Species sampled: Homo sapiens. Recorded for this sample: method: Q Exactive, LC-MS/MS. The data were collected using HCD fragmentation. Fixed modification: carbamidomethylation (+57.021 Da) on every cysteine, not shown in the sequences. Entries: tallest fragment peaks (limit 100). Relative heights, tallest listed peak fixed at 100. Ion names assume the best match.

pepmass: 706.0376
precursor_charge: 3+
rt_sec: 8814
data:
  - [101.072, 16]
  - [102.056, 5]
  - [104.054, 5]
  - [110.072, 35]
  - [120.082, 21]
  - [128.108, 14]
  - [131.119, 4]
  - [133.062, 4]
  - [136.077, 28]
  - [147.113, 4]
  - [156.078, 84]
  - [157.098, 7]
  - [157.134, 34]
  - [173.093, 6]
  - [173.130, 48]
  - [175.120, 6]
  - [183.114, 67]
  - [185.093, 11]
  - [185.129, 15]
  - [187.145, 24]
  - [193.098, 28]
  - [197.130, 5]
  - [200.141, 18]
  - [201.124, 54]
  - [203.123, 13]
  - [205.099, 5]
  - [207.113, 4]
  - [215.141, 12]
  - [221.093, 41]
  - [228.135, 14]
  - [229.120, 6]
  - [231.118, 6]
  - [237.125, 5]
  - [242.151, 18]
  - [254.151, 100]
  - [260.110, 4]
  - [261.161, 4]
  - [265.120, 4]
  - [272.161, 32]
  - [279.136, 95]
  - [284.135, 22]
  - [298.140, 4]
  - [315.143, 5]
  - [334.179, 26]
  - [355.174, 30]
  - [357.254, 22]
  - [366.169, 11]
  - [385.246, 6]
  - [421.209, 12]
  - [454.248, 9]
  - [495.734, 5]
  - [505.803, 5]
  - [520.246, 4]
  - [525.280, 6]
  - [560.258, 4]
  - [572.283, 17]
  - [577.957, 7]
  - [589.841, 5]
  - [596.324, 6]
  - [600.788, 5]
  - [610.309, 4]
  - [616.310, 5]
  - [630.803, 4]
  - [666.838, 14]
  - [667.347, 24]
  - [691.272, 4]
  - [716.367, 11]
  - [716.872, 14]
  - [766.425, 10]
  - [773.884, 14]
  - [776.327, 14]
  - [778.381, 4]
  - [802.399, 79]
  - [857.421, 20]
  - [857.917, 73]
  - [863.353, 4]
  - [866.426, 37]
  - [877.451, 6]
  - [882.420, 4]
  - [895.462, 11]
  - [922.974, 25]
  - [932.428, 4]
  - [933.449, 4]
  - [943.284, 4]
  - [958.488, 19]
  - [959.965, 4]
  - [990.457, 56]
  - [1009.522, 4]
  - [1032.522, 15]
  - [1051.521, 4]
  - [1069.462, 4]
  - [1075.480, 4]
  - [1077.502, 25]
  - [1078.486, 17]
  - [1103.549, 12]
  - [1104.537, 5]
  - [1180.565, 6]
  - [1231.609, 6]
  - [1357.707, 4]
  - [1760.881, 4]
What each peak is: 156.08 = y1 +H, 284.14 = y3 +GA, 355.17 = y4 +A, 454.25 = y5 +V, 525.28 = y6 +A, 596.32 = y7 +A, 667.35 = y8 +A, 334.18 = y8^2, 766.43 = y9 +V, 895.46 = y10 +E, 1032.52 = y11 +H, 1103.55 = y12 +A, 1231.61 = y13 +Q, 616.31 = y13^2, 666.84 = y14^2 +T, 716.37 = y15^2 +V, 773.88 = y16^2 +D, 802.40 = y17^2 +G, 866.43 = y18^2 +Q, 922.97 = y19^2 +I, 958.49 = y20^2 +A, 201.12 = b2 +VT, 272.16 = b3 +A, 385.25 = b4 +I, 877.45 = y10-H2O, 857.42 = y18-H2O^2, 857.92 = y18-NH3^2, 183.11 = b2-H2O, 254.15 = b3-H2O, 173.13 = a2, 157.13 = int AI-CO, 173.09 = int TA, 185.13 = int AI, 228.14 = int VAG, 229.12 = int EV, 242.15 = int IQ, 101.07 = Imm-Q, 102.06 = Imm-E, 110.07 = Imm-H, 716.87 = y15^2 M+1
Match: VTAIQGDVTQAHEVAAAVAGAH (very strong)
Molecular formula: C90H146N28O31
Calculated mass: 2115.0709 Da
From protein: 3 beta-hydroxysteroid dehydrogenase type 7 (HSD3B7, Q9H2F3)
Location: 60-81
Species: Homo sapiens
Order taken from the database: V1-T2, G20-A21